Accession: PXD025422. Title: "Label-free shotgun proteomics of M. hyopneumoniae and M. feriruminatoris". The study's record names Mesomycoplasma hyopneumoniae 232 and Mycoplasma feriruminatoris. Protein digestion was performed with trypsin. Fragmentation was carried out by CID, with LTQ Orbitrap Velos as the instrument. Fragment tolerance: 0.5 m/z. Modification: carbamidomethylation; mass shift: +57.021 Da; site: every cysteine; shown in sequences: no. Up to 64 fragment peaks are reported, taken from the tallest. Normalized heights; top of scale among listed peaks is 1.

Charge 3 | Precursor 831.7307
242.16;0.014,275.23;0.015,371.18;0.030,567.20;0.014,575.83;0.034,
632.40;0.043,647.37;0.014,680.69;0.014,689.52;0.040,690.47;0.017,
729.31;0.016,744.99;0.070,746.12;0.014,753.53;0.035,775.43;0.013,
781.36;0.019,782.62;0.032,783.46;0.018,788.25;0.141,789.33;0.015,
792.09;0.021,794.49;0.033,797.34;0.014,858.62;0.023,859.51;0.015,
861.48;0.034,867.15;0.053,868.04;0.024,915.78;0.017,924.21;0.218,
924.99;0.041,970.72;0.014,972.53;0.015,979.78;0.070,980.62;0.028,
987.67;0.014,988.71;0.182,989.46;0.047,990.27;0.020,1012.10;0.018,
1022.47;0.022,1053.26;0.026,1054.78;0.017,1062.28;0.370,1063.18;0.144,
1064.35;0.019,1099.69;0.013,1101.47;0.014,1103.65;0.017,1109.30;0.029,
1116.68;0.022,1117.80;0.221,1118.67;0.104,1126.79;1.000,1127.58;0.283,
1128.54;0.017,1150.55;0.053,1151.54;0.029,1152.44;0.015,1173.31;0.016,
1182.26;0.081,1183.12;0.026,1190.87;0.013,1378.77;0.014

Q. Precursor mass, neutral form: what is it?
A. Take the m/z, subtract 1.00728, multiply what remains by 3, and you get 2492.170 Da.

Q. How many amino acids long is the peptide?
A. The peptide is 21 residues long.

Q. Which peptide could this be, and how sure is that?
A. LQEFENNLQNLSSDNDLEDKK 0.99

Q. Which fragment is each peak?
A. {"371.18": "b3", "575.83": "y10^2", "689.52": "y12^2", "753.53": "y13^2", "788.25": "y20-18^3", "861.48": "y7", "867.15": "y15^2", "924.21": "y16^2", "988.71": "y17^2", "1062.28": "y18^2", "1116.68": "b9", "1117.80": "y19-18^2", "1126.79": "y19^2", "1150.55": "y10", "1151.54": "y10 13C", "1182.26": "y20-17^2"}

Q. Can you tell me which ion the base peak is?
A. The peak at m/z 1126.79 is the ion y19^2, which here means the last 19 residues (EFENNLQNLSSDNDLEDKK), charge 2+.

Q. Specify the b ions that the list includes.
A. b3 and b9.

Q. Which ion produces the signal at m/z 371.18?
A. At m/z 371.18: b3, corresponding to the first 3 residues (LQE), charge 1+.

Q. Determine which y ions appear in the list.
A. y7, y10, y12, y13, y15, y16, y17, y18 and y19.